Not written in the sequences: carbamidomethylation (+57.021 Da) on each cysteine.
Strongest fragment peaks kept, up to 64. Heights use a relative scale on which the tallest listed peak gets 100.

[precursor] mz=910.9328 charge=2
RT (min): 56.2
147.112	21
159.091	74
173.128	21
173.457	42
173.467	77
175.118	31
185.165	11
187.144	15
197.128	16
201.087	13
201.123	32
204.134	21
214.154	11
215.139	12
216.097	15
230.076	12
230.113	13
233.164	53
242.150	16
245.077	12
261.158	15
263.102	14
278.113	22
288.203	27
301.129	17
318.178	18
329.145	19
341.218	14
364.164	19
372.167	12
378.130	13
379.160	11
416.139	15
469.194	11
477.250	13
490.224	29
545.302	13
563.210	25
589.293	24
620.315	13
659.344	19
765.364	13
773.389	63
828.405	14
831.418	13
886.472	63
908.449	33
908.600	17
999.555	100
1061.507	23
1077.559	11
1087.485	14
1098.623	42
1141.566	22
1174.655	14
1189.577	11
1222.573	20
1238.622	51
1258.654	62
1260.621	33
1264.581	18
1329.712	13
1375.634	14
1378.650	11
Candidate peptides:
#1 FDDNACVLLNNAGELR	0.50
#2 FDDNACVLLNNAGEIR	0.50
The I/L forms fit the peaks equally well.
Measured neutral mass: 1819.851 Da
Peak labels, taking the likeliest candidate: 175.118 y1, 263.102 b2, 288.203 y2, 341.218 internal-LLN, 378.130 b3, 416.139 internal-DDNA, 545.302 y5, 563.210 b5, 659.344 y6, 773.389 y7, 886.472 y8, 999.555 y9, 1098.623 y10, 1258.654 y11
Looks chimeric with: FIWNAQTEEIVGDGNK (2+), giving 147.112 y1, 261.158 b2, 318.178 y3, 490.224 y5, 589.293 y6, 831.418 y8, 1061.507 y10

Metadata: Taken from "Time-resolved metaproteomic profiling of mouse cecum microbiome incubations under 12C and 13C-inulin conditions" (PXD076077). The proteins had been digested by trypsin. Recorded with HCD fragmentation (instrument: Orbitrap Fusion).